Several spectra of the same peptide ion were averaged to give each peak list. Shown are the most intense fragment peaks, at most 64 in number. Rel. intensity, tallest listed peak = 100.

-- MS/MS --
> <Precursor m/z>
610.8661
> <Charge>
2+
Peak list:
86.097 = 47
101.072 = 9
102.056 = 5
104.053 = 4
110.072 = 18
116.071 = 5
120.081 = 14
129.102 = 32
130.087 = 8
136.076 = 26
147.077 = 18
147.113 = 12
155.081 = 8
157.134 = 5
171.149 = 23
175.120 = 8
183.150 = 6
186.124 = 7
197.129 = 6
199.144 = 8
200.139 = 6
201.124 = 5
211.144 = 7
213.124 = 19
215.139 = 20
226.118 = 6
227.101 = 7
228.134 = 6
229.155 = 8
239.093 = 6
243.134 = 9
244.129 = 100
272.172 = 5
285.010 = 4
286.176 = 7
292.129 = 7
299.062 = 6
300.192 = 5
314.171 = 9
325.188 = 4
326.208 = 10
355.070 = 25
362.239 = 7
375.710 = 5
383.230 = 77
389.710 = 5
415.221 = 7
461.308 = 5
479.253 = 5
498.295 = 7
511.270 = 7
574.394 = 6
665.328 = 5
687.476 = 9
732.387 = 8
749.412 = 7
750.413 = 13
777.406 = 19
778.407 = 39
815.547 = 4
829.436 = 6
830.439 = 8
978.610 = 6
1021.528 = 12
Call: ELYQLLVSKK, near certain
Elemental formula: C57H97N13O16 | Theoretical neutral mass: 1219.7176 Da | Explained intensity: 26% | Backbone bonds with an ion: 7 of 9 | Residues the ladder does not order: E1-L2, S8-K9
Explained peaks:
  86.10 L/I immonium
  101.07 Q immonium
  102.06 a1+
  129.10 y1-H2O+
  130.09 y1-NH3+
  136.08 Y immonium
  147.11 y1+
  215.14 a2+
  243.13 b2+
  300.19 internal-LVS
  362.24 y3+
  461.31 y4+
  574.39 y5+
  687.48 y6+
  815.55 y7+
  978.61 y8+

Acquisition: Sample: Escherichia coli. Fragmentation type: HCD.